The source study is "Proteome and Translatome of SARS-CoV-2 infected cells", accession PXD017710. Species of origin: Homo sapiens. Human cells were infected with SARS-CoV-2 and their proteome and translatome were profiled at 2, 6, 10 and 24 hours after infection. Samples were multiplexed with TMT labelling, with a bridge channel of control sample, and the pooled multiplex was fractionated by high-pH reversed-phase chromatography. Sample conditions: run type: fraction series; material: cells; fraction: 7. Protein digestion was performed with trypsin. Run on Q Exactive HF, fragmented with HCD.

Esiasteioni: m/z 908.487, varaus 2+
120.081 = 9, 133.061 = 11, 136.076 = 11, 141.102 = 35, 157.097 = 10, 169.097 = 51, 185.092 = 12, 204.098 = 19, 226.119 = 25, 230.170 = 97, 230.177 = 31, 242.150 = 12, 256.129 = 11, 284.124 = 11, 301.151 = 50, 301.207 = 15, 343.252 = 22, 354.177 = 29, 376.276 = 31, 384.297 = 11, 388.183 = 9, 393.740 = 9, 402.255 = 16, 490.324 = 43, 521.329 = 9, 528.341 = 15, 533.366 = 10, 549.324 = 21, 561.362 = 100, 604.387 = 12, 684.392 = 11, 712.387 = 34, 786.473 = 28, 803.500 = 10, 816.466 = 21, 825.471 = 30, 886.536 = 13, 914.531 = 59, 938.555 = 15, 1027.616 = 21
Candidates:
1) [+229.1629]-LFAPQQILQC[+57.0215]SPAN	99%
Calculated monoisotopic mass: 1814.9552 Da | Share of listed intensity explained: 55% | Cleavages seen: 10 of 13 | Organism: Homo sapiens
Ion assignments: 133.061 (y1 +N), 204.098 (y2 +A), 301.151 (y3 +P), 388.183 (y4 +S), 343.252 (b1 +[+229.1629]-L), 490.324 (b2 +F), 561.362 (b3 +A), 786.473 (b5 +PQ), 914.531 (b6 +Q), 1027.616 (b7 +I), 284.124 (y3-NH3), 533.366 (a3), 886.536 (a6), 256.129 (int. SPA), 354.177 (int. PQQ), 120.081 (imm. F), 230.170 (whole tag)